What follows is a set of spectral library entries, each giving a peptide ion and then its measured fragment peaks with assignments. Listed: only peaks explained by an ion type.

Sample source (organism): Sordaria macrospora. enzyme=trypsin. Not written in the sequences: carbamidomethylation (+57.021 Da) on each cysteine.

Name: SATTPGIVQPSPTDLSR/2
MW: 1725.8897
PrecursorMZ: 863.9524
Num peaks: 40
131.081 3 a2
155.081 6 PG internal
157.097 1 PS-CO internal
159.076 5 b2
175.117 2 y1
185.091 10 PS internal
228.134 1 VQ internal
242.113 10 b3-H2O
256.129 2 TPG internal
260.124 4 b3
262.150 2 y2
268.165 12 PGI internal
341.217 2 IVQ internal
343.160 18 b4-H2O
367.234 9 PGIV internal
369.213 2 TPGI internal
375.235 8 y3
491.748 1 y9-H2O++
495.292 11 PGIVQ internal
497.235 1 b6-H2O
610.319 5 b7-H2O
628.330 3 b7
675.358 2 y13-NH3++
683.870 30 y13++
688.361 6 y6
709.390 3 b8-H2O
727.397 2 b8
734.393 4 y14++
775.394 5 y7
854.430 3 y8-H2O
872.445 100 y8
982.493 7 y9-H2O
983.481 22 y9-NH3
1000.505 22 y9
1099.573 56 y10
1212.661 5 y11
1269.678 13 y12
1349.701 2 y13-NH3
1366.731 80 y13
1467.782 2 y14
Conf.: 99%

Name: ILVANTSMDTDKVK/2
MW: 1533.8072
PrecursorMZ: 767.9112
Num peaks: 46
129.102 11 y1-H2O
130.086 4 y1-NH3
143.118 2 VA-CO internal
147.113 8 y1
171.112 6 VA internal
185.164 4 LV-CO internal
186.087 2 AN internal
199.180 59 a2
213.159 6 LV internal
216.098 4 NT internal
227.175 100 b2
246.181 5 y2
284.196 5 LVA internal
285.156 4 VAN internal
287.134 2 ANT internal
326.243 23 b3
369.286 1 a4
374.274 10 y3
386.204 2 VANT internal
397.280 6 b4
398.239 2 LVAN internal
489.305 3 y4
494.299 2 b5-NH3
503.743 2 y9-H2O++
569.769 3 y10++
590.349 11 y5
596.286 2 y11-H2O++
605.287 9 y11++
645.823 2 y12-H2O++
646.310 2 y12-NH3++
654.827 12 y12++
705.370 11 y6
711.366 1 y13++
758.892 2 prec-H2O++
836.428 11 y7
923.448 37 y8
1024.497 33 y9
1120.528 5 y10-H2O
1121.512 8 y10-NH3
1138.538 45 y10
1191.563 11 y11-H2O
1192.542 8 y11-NH3
1209.575 72 y11
1291.598 7 y12-NH3
1308.644 39 y12
1421.716 3 y13
Conf.: 99%

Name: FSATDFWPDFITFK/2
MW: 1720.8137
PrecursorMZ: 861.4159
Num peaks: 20
129.102 2 y1-H2O
147.113 10 y1
159.092 12 immonium W
207.111 15 a2
213.086 3 PD internal
217.098 30 b2-H2O
235.108 18 b2
288.136 22 b3-H2O
294.180 4 y2
334.155 4 FW internal
360.156 11 PDF internal
364.150 4 TDF internal
395.228 22 y3
504.207 11 b5-H2O
522.220 4 b5
574.290 4 PDFIT internal
655.379 19 y5
867.461 100 y7
1053.536 32 y8
1200.606 5 y9
Conf.: 99%